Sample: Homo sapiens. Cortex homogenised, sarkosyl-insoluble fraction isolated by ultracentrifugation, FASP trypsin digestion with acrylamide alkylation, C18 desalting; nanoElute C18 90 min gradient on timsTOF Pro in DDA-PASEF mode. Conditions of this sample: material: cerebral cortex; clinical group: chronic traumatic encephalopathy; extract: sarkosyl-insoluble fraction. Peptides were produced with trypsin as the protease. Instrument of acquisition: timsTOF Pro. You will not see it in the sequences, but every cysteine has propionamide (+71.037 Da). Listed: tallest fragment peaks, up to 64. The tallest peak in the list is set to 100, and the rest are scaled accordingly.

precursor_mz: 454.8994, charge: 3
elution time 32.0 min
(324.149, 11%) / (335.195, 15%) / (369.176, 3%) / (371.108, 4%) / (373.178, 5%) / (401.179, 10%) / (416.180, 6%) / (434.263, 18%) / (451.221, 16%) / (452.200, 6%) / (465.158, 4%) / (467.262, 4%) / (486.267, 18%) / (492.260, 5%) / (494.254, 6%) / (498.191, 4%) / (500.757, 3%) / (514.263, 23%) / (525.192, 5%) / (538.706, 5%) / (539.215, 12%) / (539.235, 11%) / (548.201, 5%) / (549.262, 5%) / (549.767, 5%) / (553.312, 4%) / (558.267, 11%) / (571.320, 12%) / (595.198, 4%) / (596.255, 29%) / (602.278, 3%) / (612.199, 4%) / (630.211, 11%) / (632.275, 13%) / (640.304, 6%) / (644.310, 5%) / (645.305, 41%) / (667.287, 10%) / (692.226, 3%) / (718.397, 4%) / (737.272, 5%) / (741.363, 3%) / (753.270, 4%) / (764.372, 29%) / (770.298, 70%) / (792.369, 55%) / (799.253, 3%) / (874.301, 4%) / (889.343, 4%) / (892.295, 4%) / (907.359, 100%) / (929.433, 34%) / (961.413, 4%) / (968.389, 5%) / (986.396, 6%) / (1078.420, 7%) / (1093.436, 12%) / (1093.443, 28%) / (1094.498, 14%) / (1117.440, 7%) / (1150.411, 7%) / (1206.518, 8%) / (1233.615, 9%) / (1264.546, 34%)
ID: DREIMFHVSTK
How sure: confident
Monoisotopic mass: 1361.6762 Da
Error: +0.1 ppm
Organism: Homo sapiens
Annotation:
(324.149, 11%) <?> / (335.195, 15%) <y(3)> / (369.176, 3%) <?> / (371.108, 4%) <?> / (373.178, 5%) <a(3)> / (401.179, 10%) <b(3)> / (416.180, 6%) <?> / (434.263, 18%) <y(4)> / (451.221, 16%) <?> / (452.200, 6%) <?> / (465.158, 4%) <?> / (467.262, 4%) <?> / (486.267, 18%) <a(4)> / (492.260, 5%) <?> / (494.254, 6%) <?> / (498.191, 4%) <?> / (500.757, 3%) <?> / (514.263, 23%) <b(4)> / (525.192, 5%) <?> / (538.706, 5%) <?> / (539.215, 12%) <?> / (539.235, 11%) <?> / (548.201, 5%) <?> / (549.262, 5%) <b(9)-H2O²⁺> / (549.767, 5%) <b(9)-H2O²⁺ iso1> / (553.312, 4%) <y(5)-H2O> / (558.267, 11%) <b(9)²⁺> / (571.320, 12%) <y(5)> / (595.198, 4%) <?> / (596.255, 29%) <?> / (602.278, 3%) <?> / (612.199, 4%) <?> / (630.211, 11%) <?> / (632.275, 13%) <?> / (640.304, 6%) <?> / (644.310, 5%) <?> / (645.305, 41%) <b(5)> / (667.287, 10%) <?> / (692.226, 3%) <?> / (718.397, 4%) <y(6)> / (737.272, 5%) <?> / (741.363, 3%) <?> / (753.270, 4%) <?> / (764.372, 29%) <?> / (770.298, 70%) <?> / (792.369, 55%) <b(6)> / (799.253, 3%) <?> / (874.301, 4%) <?> / (889.343, 4%) <?> / (892.295, 4%) <?> / (907.359, 100%) <?> / (929.433, 34%) <b(7)> / (961.413, 4%) <?> / (968.389, 5%) <?> / (986.396, 6%) <?> / (1078.420, 7%) <?> / (1093.436, 12%) <?> / (1093.443, 28%) <?> / (1094.498, 14%) <?> / (1117.440, 7%) <?> / (1150.411, 7%) <?> / (1206.518, 8%) <?> / (1233.615, 9%) <?> / (1264.546, 34%) <?>